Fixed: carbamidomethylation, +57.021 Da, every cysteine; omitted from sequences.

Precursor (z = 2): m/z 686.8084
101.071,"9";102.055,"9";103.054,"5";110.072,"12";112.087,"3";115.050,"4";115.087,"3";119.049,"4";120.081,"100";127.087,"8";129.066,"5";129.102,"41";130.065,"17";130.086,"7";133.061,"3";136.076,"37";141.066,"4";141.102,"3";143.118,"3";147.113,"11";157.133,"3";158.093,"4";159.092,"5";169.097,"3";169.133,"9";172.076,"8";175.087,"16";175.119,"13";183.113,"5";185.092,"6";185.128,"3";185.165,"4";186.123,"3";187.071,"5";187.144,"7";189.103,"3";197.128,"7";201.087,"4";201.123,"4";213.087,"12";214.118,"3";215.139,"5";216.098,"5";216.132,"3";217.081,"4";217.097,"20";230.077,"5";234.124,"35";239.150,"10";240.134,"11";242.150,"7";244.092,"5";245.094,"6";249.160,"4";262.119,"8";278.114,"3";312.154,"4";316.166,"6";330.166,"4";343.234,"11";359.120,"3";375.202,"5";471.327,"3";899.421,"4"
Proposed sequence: FNPDFYNWNR
Reliability: 90%
Also possible: none
Calculated monoisotopic mass: 1371.5996 Da
Precursor error: +1.9 ppm
Share of listed intensity explained: 37%
Stretches of unproven order: F1-N2, P3-D4, F5-N9
Ions assigned:
* 112.087 = R-NH3 immonium
* 120.081 = F immonium
* 136.076 = Y immonium
* 158.093 = y1-NH3
* 159.092 = W immonium
* 175.119 = y1
* 234.124 = a2
* 245.094 = b2-NH3
* 262.119 = b2
* 899.421 = y6

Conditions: Digested with trypsin. The fragments were produced by HCD.